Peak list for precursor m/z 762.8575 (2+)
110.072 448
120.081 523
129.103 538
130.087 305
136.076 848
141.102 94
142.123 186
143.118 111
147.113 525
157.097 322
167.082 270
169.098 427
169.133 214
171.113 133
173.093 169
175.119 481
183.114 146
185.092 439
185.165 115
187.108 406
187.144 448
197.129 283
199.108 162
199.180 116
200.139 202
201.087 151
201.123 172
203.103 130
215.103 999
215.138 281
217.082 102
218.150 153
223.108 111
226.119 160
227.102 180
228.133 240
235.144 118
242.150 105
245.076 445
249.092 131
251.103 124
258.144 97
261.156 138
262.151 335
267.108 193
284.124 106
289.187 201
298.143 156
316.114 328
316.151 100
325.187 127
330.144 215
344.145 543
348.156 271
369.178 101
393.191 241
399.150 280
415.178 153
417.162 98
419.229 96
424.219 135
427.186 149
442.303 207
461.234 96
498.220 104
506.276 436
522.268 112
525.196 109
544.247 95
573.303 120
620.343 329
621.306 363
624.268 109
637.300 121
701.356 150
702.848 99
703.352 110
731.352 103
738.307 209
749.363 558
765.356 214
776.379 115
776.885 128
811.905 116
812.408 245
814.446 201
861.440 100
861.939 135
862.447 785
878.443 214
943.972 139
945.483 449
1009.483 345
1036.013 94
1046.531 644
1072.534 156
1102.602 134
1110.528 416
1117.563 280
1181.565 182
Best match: VDEATM[Oxidation]LQDLMSR
Reliability: 99%
Elemental formula: C61H105N17O24S2; Calculated mass: 1523.6960 Da; Precursor mass error: +2.9 ppm; Explained intensity: 35%; Cleavages seen: 11 of 12; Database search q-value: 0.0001; Source protein: Myosin-11 (nmy-1, Q20641); Residues the ladder does not order: V1-D2
Marked peaks: 175.119 y1 +R, 262.151 y2 +S, 393.191 y3 +M, 506.276 y4 +L, 621.306 y5 +D, 749.363 y6 +Q, 862.447 y7 +L, 1009.483 y8 +M[Oxidation], 1110.528 y9 +T, 1181.565 y10 +A, 215.103 b2 +VD, 344.145 b3 +E, 415.178 b4 +A, 731.352 y6-H2O, 945.483 y8-CH4SO, 1046.531 y9-CH4SO, 1117.563 y10-CH4SO, 498.220 b5-H2O, 187.108 a2, 316.151 a3, 316.114 int(DEA), 417.162 int(DEAT)
Probably co-isolated: HEEEVNPSNGYFM[Oxidation]IPVYNK (3+), giving 147.113 y1, 261.156 y2, 267.108 b2, 424.219 y3, 525.196 b4, 620.343 y5, 738.307 b6

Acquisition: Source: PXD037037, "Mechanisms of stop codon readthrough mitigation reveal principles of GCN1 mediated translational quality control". The study covers Caenorhabditis elegans and Homo sapiens. Digestion of the proteins employed trypsin. Spectra from Q Exactive HF, fragmentation method HCD.